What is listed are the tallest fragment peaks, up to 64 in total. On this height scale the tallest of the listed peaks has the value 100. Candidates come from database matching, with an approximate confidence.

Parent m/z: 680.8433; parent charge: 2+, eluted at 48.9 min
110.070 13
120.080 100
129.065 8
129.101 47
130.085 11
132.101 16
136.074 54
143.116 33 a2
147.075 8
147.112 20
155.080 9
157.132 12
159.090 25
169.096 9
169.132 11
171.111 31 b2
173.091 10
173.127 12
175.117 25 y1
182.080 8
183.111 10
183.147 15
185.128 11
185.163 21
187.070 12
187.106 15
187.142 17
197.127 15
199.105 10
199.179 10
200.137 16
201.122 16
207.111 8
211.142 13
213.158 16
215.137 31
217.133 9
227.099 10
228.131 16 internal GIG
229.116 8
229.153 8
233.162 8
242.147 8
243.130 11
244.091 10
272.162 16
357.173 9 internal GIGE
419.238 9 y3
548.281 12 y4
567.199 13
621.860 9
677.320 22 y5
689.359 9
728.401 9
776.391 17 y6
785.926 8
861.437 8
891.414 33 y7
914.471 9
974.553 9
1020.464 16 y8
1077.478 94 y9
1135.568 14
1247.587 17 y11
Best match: LGIGEDVEEMLR
Probability correct: 99%
Monoisotopic mass: 1359.6704 Da; Precursor error: +1.2 ppm; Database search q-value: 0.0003; Measured neutral mass: 1359.672 Da; Residues the ladder does not order: M10-L11

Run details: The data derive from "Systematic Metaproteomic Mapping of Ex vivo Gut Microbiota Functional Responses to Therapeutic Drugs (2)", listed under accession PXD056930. Experimental condition: organism: human gut metagenome; material: feces (ex vivo cultured gut microbiota). Proteolysis was carried out with trypsin. Which instrument and fragmentation? Orbitrap Exploris 480 and HCD.